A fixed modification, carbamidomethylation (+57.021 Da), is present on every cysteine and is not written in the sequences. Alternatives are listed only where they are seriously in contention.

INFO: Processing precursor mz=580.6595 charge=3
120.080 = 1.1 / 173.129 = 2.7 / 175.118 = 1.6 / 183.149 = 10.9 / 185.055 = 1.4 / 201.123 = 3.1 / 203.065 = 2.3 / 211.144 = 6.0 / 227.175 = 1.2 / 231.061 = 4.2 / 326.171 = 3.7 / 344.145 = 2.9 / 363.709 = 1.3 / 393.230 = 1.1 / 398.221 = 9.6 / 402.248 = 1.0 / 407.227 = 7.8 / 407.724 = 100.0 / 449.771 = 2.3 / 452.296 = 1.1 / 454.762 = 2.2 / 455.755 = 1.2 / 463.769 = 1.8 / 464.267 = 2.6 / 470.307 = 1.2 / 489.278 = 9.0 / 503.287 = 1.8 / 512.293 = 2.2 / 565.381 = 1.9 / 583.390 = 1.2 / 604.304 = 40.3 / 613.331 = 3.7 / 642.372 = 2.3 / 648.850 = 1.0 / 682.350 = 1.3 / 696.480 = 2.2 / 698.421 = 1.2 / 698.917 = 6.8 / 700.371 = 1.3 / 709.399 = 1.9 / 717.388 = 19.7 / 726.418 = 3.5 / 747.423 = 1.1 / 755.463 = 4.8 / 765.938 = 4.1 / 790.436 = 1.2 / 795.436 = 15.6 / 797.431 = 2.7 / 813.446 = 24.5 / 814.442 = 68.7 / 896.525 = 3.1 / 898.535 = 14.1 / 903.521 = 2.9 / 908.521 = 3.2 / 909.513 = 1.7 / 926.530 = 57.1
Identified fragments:
mz,ion
173.129,IS-28 internal
175.118,y1
183.149,IP-28 internal
201.123,IS internal
203.065,a2
211.144,IP internal
227.175,LL internal
231.061,b2
326.171,PLD internal
344.145,b3
363.709,b6^2
398.221,b7-18^2
402.248,y3
407.227,b7^2
407.724,y7^2
454.762,b8-18^2
455.755,y8-17^2
463.769,b8^2
464.267,y8^2
470.307,LRIS internal
489.278,y4
503.287,b9-18^2
512.293,b9^2
604.304,y5
613.331,b5
642.372,y11^2
698.421,a6
698.917,y12^2
717.388,y6
726.418,b6
755.463,y13^2
795.436,b7-18
813.446,b7
814.442,y7
898.535,a8
908.521,b8-18
926.530,b8
Suggested sequence: DDLLRISIPLDSNLR - 99%
Mods: none; Chemical formula: C75H130N22O25; Precursor error: -0.6 ppm; Intensity explained: 93%; Backbone bonds with an ion: 12 of 14; Order not shown by the fragments: N13-L14

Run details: Sample conditions: run type: standard. Fragment ions were generated by HCD. No biological sample was used; the peptides were synthesised.